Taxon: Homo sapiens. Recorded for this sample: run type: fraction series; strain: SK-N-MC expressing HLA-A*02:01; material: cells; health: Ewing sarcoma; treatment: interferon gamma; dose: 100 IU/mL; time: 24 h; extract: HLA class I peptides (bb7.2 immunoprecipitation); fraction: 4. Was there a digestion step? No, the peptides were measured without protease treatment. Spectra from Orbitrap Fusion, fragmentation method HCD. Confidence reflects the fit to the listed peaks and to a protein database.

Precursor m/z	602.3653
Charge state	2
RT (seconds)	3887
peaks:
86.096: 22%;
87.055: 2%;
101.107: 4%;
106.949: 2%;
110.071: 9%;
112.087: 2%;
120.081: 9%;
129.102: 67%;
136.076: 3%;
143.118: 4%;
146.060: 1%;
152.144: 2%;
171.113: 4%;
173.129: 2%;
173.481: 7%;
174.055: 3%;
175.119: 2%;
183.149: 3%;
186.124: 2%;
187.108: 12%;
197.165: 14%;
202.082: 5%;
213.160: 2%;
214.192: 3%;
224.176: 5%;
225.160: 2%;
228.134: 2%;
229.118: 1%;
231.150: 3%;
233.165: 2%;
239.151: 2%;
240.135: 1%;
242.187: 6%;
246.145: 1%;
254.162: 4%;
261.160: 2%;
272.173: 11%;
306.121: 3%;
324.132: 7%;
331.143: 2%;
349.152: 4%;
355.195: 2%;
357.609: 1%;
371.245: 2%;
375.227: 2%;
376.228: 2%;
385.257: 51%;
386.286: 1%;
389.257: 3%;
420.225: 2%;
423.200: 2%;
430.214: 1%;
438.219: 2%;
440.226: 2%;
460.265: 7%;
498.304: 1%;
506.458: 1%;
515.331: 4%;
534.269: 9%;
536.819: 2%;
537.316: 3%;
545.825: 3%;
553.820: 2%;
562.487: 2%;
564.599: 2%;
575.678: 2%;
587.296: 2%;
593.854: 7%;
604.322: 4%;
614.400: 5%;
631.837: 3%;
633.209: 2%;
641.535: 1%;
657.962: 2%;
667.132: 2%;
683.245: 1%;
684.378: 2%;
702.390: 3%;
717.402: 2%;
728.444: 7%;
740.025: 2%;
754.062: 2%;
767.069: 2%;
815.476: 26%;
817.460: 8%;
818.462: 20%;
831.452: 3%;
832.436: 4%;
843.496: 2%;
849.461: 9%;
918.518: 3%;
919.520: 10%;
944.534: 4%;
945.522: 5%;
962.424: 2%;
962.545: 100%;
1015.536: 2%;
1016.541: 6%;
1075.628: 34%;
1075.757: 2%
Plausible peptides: {"KIFSNVRINL": 0.99}
Molecular formula: C55H94N16O14
Mass error: +2.1 ppm
Intensity explained: 42%
From protein: Caveolin-1 (CAV1, Q03135)
Precursor neutral mass: 1202.716 Da
Fragment assignments: {"imm L/I": 86.096, "imm N": 87.055, "a1": 101.107, "imm R-NH3": 112.087, "imm F": 120.081, "a2": 214.192, "b2-H2O": 224.176, "b2-NH3": 225.160, "y2-H2O": 228.134, "y2-NH3": 229.118, "b2": 242.187, "y2": 246.145, "FSN-H2O internal": 331.143, "FSN internal": 349.152, "b3-H2O": 371.245, "b3": 389.257, "y4-NH3": 498.304, "y4": 515.331, "b9^2+": 536.819, "b9^2+ M+1": 537.316, "parent-NH3^2+": 593.854, "y5": 614.400, "y6": 728.444, "y7": 815.476, "y8-H2O": 944.534, "y8-NH3": 945.522, "y8": 962.545, "y9": 1075.628}